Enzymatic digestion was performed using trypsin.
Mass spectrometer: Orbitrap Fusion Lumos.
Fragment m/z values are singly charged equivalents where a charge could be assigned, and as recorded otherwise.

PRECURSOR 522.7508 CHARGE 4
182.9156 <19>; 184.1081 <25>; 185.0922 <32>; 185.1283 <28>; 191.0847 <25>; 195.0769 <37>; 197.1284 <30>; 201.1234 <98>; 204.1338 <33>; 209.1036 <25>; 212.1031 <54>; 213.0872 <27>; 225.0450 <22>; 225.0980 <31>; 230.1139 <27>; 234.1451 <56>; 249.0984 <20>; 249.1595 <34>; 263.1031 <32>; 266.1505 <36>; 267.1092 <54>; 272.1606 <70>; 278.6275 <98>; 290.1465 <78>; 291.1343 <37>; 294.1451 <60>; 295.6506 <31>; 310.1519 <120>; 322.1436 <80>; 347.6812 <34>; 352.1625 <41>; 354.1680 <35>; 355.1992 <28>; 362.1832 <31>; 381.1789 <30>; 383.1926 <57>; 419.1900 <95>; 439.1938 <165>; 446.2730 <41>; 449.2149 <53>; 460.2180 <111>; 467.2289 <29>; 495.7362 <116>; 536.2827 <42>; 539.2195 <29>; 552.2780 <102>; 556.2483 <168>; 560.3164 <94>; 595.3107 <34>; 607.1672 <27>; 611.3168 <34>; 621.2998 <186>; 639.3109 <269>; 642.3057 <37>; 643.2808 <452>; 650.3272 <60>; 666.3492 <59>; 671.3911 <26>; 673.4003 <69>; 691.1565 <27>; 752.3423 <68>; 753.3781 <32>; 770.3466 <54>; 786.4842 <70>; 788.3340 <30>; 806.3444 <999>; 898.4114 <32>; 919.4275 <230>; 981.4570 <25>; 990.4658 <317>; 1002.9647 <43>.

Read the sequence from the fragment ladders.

Charge 4+ and m/z 522.7508 put the neutral mass of the precursor at 2086.974 Da.

y series read C-terminus first; origin at water plus a proton (19.018):
y2 290.1465: +271.1287 = a mass that would fit D + R
y3 419.1900: +129.0435 = E
y4 556.2483: +137.0583 = H
y5 643.2808: +87.0325 = S
y6 806.3444: +163.0636 = Y
y7 919.4275: +113.0831 = L/I
y8 990.4658: +71.0383 = A
MH+ exceeds the last y ion by 1097.52, corresponding to a gap, not read here

With a proton (1.007) as the starting point, the b ladder from the N-terminus reads:
b 310.1519: +309.1446 = a gap, not read here
b 439.1938: +129.0419 = E
b 552.2780: +113.0842 = L/I
b 639.3109: +87.0329 = S
b 770.3466: +131.0357 = M
b 898.4114: +128.0648 = Q

Between the cleavages of b 898.4114 and y 990.4658, by the precursor mass: 200.11 = a mass that would fit L/I + S, or T + V

Together the steps give <309.1446>ELSMQ<200.11>ALYSHE<271.1287>, with each open stretch written as its mass. Mass does not tell L from I, so L stands for either.

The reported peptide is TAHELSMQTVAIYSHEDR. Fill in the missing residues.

309.1446 = TAH (calculated 309.144)
200.11 = TV (calculated 200.116)
271.1287 = DR (calculated 271.128)
Peptide mass: 2086.974 Da (calculated).

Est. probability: 99%
Interpreted peaks:
| m/z | ion |
|---|---|
| 806.3444 | y6 |
| 643.2808 | y5 |
| 990.4658 | y8 |
| 639.3109 | b6 |
| 919.4275 | y7 |
| 621.2998 | b6-H2O |
| 556.2483 | y4 |
| 439.1938 | b4 |
| 310.1519 | b3 |
| 495.7362 | y8++ |
| 460.2180 | y7++ |
| 552.2780 | b5 |
| 278.6275 | y4++ |
| 201.1234 | int(LS) |
| 419.1900 | y3 |
| 322.1436 | y5++ |
| 290.1465 | y2 |
| 272.1606 | int(TVA) |
| 752.3423 | b7-H2O |
| 770.3466 | b7 |
| 267.1092 | int(HE) |
| 212.1031 | int(QT-H2O) |
| 611.3168 | a6 |
| 898.4114 | b8 |
| 225.0980 | int(SH) |
| 788.3340 | y6-H2O |
| 539.2195 | y4-NH3 |
| 467.2289 | int(HELS) |
| 185.1283 | int(AI) |
| 230.1139 | int(QT) |
| 981.4570 | b9-H2O |
| 209.1036 | int(AH) |
| 249.0984 | int(HE-H2O) |